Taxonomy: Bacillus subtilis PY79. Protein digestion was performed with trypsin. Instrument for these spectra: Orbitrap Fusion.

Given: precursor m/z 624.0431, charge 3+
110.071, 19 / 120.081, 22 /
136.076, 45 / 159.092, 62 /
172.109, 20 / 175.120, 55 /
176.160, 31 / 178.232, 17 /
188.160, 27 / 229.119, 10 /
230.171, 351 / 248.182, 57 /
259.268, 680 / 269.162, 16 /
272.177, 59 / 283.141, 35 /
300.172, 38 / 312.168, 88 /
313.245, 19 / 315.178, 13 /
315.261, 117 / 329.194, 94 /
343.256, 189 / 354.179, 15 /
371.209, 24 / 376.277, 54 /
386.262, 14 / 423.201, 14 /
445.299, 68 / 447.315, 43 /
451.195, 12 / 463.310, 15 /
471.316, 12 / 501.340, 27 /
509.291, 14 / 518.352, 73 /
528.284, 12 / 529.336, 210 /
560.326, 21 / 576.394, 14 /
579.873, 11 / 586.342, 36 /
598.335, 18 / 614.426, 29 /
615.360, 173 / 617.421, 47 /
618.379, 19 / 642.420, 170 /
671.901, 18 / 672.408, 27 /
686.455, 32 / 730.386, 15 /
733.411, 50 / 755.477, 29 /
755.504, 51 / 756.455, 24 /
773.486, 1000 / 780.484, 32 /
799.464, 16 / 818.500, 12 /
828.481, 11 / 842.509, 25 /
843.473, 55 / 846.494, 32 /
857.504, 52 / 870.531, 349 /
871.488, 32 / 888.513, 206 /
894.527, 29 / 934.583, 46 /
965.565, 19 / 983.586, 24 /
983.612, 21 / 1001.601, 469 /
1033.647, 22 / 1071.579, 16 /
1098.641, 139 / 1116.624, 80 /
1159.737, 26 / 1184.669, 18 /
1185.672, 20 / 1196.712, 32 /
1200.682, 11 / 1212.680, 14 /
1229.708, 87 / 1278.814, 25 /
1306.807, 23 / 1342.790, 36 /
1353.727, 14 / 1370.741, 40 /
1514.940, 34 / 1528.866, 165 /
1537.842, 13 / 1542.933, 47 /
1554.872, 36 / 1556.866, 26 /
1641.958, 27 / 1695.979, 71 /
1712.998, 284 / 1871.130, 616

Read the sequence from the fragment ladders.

The precursor ion (m/z 624.0431, charge 3+) has a neutral mass of 1869.107 Da.

From a start of water plus a proton (19.018), the y ions read from the C-terminal end:
y1 175.120: +156.102 = R
y3 329.194: +154.074 = possibly G + P (order not shown)
y4 686.455: +357.261 = K(+229.16)
y5 773.486: +87.031 = S
Gap between the last y ion and the whole peptide (MH+): 1096.63 = unidentified residues

b ladder (N-terminus first), start = proton (1.007):
b1 343.256: +342.249 = L/I with the terminal +229.16
b2 529.336: +186.080 = W
b3 642.420: +113.084 = L/I
b4 755.504: +113.084 = L/I
b5 870.531: +115.027 = D
b6 983.612: +113.081 = L/I

Across the two ladders, b 983.612 to the complement of y 773.486: 114.02 = N

Sequence with mass gaps: (tmt)-LWLLDLNSK(tmt)[154.074]R. L stands for leucine or isoleucine, which have the same mass.

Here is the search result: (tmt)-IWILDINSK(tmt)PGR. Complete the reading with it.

The gap of 154.074 is PG, calculated 154.074.
The whole peptide comes to 1869.124 Da, against 1869.107 measured.

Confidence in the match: strong, 90%
Peak identities: 159.092 [immonium W] | 175.120 [y1] | 230.171 [tag ion] | 312.168 [y3-17] | 315.261 [a1] | 329.194 [y3] | 343.256 [b1] | 501.340 [a2] | 528.284 [internal-WILD] | 529.336 [b2] | 614.426 [a3] | 618.379 [prec-17^3] | 642.420 [b3] | 686.455 [y4] | 755.477 [y5-18] | 755.504 [b4] | 756.455 [y5-17] | 773.486 [y5] | 870.531 [b5] | 983.586 [y7-17] | 983.612 [b6]